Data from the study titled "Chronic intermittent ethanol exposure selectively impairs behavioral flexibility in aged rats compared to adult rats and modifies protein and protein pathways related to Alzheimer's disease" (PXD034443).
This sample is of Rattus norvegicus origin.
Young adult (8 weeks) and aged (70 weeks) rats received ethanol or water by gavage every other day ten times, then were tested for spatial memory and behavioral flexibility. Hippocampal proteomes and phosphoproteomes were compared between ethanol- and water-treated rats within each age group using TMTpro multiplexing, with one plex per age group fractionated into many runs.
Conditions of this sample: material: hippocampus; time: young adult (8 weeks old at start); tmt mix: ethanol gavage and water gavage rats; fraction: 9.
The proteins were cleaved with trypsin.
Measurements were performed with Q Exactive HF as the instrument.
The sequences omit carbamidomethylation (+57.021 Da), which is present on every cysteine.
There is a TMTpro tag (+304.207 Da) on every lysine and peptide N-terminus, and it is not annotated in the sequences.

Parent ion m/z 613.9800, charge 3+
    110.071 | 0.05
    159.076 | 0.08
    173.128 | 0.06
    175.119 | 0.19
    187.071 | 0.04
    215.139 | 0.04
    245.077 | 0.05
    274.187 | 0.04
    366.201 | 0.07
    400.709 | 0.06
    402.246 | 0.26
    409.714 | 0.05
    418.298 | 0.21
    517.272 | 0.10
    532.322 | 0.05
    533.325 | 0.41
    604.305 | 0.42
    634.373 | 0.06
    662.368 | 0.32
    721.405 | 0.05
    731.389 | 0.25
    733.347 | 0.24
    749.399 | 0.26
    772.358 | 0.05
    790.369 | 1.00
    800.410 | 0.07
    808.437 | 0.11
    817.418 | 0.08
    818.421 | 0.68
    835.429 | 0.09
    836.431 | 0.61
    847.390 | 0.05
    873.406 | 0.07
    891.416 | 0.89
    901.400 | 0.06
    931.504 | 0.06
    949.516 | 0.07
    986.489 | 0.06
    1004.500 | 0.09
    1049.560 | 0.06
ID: IDESSLTGESDQVR (confident)
Modifications: only the fixed ones
Molecular formula: C69[13C]7H127N19[15N]2O31
Monoisotopic mass: 1838.9182 Da
Precursor error: -0.0 ppm
Intensity explained: 90%
Backbone bonds with an ion: 13 of 13
From protein: Plasma membrane calcium-transporting ATPase 2 (Atp2b2, P11506)
Species: Rattus norvegicus
Neutral mass: 1838.918 Da
Residues whose order the peaks leave open: none
Assignments: 175.119 is y(1) | 274.187 is y(2) | 402.246 is y(3) | 517.272 is y(4) | 604.305 is y(5) | 733.347 is y(6) | 790.369 is y(7) | 891.416 is y(8) | 1004.500 is y(9) | 418.298 is b(1) | 533.325 is b(2) | 662.368 is b(3) | 749.399 is b(4) | 836.431 is b(5) | 949.516 is b(6) | 772.358 is y(7)-H2O | 873.406 is y(8)-H2O | 986.489 is y(9)-H2O | 731.389 is b(4)-H2O | 818.421 is b(5)-H2O | 931.504 is b(6)-H2O | 634.373 is a(3) | 721.405 is a(4) | 808.437 is a(5) | 159.076 is int(TG) | 187.071 is int(GE) | 215.139 is int(LT) | 245.077 is int(DE)